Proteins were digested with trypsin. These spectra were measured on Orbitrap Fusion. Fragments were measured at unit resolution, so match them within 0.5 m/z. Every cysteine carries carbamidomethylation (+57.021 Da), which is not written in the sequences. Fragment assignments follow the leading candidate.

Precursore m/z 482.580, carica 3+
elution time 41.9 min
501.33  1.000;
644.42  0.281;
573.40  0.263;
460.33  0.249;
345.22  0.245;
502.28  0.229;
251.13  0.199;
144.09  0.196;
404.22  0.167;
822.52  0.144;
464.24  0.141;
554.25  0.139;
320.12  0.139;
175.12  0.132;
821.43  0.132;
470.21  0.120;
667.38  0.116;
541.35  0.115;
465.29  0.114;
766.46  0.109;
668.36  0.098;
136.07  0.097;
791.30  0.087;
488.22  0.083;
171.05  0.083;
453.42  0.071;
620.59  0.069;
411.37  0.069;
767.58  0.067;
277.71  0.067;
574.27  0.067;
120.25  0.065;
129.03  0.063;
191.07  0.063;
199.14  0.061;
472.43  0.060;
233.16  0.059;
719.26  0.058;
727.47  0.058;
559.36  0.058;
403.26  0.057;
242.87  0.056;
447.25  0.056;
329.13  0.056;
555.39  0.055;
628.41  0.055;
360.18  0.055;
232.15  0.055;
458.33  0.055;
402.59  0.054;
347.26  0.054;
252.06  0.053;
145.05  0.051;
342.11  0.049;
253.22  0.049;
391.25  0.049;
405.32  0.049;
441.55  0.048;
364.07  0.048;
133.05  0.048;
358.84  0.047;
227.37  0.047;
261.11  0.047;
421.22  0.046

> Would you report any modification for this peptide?
Nope.

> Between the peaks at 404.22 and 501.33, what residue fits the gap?
The two peaks differ by 97.11; this matches proline (P), residue mass 97.05.

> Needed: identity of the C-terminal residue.
The residue is arginine (R).

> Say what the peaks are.
175.12 (y1 +R), 347.26 (y3 +AT), 404.22 (y4 +G), 501.33 (y5 +P), 251.13 (y5^2), 727.47 (y7 +LL), 261.11 (b2 +EM), 488.22 (b4 +VQ), 559.36 (b5 +A), 719.26 (b6 +C), 342.11 (b3-H2O), 470.21 (b4-H2O), 464.24 (b8-H2O^2), 233.16 (a2), 541.35 (b10-H2O^2 or b5-H2O), 405.32 (y4 M+1), 502.28 (y5 M+1)

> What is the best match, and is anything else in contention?
EMVQACLLPGATR
ID confidence: 0.99

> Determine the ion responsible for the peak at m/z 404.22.
The peak at m/z 404.22 comes from y4, that is, the last 4 residues (GATR), charge 1+.